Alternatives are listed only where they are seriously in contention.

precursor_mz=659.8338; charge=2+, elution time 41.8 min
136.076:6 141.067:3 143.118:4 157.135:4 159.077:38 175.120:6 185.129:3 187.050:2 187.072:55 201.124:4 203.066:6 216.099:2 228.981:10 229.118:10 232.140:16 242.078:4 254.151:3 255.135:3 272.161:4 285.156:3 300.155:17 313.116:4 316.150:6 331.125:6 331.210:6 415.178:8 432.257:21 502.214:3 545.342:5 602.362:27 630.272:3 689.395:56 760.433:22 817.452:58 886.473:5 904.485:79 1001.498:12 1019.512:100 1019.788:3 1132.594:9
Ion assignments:
- 157.14: int(AL-CO)
- 159.08: a2
- 175.12: y1
- 185.13: int(AL)
- 187.07: b2
- 201.12: int(TV)
- 203.07: int(DS)
- 216.10: int(SGA)
- 229.12: int(LD)
- 232.14: y2
- 272.16: a3
- 300.16: b3
- 316.15: int(LDS)
- 331.13: int(DSGA)
- 331.21: y3
- 415.18: b4
- 432.26: y4
- 502.21: b5
- 545.34: y5
- 602.36: y6
- 630.27: b7
- 689.40: y7
- 760.43: y8
- 817.45: y9
- 886.47: y10-H2O
- 904.49: y10
- 1001.50: y11-H2O
- 1019.51: y11
- 1132.59: y12
Top candidate: DALDSGASGITVGR
P(correct): 99%
Error: +0.4 ppm
Observed mass: 1317.653 Da

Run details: Sample details: organism: Metallosphaera javensis; material: whole cells; treatment: none (host monoculture). The digestion used trypsin. Acquisition details: instrument Orbitrap Exploris 480, fragmentation HCD.